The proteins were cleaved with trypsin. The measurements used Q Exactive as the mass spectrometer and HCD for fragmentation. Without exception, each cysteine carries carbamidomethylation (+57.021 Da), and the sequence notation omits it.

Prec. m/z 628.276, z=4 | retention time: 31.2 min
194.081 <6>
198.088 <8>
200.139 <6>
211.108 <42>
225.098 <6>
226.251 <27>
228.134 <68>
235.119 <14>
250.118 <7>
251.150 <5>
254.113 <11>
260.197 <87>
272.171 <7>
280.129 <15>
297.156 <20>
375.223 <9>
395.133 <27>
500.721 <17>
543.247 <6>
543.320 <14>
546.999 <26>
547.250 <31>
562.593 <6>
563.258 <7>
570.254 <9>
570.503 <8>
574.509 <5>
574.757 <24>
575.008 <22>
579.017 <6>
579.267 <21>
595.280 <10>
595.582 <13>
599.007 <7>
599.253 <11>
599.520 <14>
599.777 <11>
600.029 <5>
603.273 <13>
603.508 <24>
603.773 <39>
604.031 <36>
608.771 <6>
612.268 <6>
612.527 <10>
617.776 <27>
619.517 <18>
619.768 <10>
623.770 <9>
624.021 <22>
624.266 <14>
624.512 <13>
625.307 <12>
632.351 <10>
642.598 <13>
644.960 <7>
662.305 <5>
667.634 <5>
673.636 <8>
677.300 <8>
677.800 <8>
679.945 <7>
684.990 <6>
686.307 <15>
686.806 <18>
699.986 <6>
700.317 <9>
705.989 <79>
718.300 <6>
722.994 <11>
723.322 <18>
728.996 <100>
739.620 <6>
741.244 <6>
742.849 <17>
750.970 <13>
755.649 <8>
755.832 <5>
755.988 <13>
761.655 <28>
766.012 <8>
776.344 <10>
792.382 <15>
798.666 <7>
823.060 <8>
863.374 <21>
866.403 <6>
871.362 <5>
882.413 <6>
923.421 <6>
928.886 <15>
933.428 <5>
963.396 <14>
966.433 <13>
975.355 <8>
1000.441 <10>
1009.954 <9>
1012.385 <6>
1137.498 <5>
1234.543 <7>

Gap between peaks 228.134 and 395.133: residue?
The distance between the peaks is 166.999, which fits the residue mass of serine (S) with phosphorylation, 166.998.

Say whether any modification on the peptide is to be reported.
Yes, this peptide carries phosphorylation on S3 and oxidation on M8.

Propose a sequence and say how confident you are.
VQS[Phospho]PSSNM[Oxidation]VIHPHHSGDNDDIK
Assignment confidence: 0.98
Other possibilities: -

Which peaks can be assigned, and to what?
200.139  a2
211.108  b2-NH3
225.098  internal HS
228.134  b2
235.119  internal HP
251.150  internal IH
260.197  y2
297.156  b3-H3PO4
375.223  y3
395.133  b3
500.721  y9++
603.508  y21++++
608.771  y11-H2O++
617.776  y11++
623.770  prec-H2O++++
624.021  prec-NH3++++
624.266  prec-NH3++++ isotope
624.512  prec-NH3++++ 2nd isotope
673.636  y18+++
677.300  y12-H2O++
677.800  y12-H2O++ isotope
686.307  y12++
686.806  y12++ isotope
705.989  y19+++
742.849  y13++
750.970  b20+++
755.832  b13++
761.655  y20+++
776.344  y7
792.382  y14++
863.374  y8
966.433  y17++
1000.441  y9
1009.954  y18++
1137.498  y10
1234.543  y11